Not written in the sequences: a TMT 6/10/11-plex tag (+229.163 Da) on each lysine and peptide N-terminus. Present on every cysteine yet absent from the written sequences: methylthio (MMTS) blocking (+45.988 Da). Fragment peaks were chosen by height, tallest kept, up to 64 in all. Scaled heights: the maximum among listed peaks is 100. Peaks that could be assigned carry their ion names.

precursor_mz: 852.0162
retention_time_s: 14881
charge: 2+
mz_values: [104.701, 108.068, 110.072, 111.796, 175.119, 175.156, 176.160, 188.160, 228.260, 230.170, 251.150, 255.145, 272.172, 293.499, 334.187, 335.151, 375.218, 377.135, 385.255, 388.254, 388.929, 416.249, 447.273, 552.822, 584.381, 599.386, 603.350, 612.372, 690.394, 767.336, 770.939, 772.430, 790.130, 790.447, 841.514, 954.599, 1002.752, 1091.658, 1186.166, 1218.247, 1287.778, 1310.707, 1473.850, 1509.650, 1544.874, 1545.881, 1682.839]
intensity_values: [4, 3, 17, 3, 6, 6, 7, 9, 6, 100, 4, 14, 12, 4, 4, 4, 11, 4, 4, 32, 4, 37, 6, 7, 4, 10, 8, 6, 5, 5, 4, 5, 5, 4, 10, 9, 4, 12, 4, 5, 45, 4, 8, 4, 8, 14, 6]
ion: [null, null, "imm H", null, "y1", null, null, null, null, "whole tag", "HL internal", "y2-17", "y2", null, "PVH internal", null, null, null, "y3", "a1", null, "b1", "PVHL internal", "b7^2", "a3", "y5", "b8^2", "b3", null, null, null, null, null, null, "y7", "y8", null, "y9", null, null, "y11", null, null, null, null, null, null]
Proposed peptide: WPVHLLETLLPR
Confidence: near certain, 99%
PTMs: only the fixed ones; Bonds covered: 9 of 11; From protein: Glycogen phosphorylase, muscle form (PYGM, P00489); Stretches of unproven order: P2-V3, L6-E7

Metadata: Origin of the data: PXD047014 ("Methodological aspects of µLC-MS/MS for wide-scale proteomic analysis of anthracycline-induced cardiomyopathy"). Derived from Oryctolagus cuniculus. The sample: strain: New Zealand White; material: left ventricular myocardium; tmt channels: daunorubicin-treated and saline control, 3 animals each. Digestion protease: trypsin. Instrument used: Q Exactive. Fragmentation used: HCD.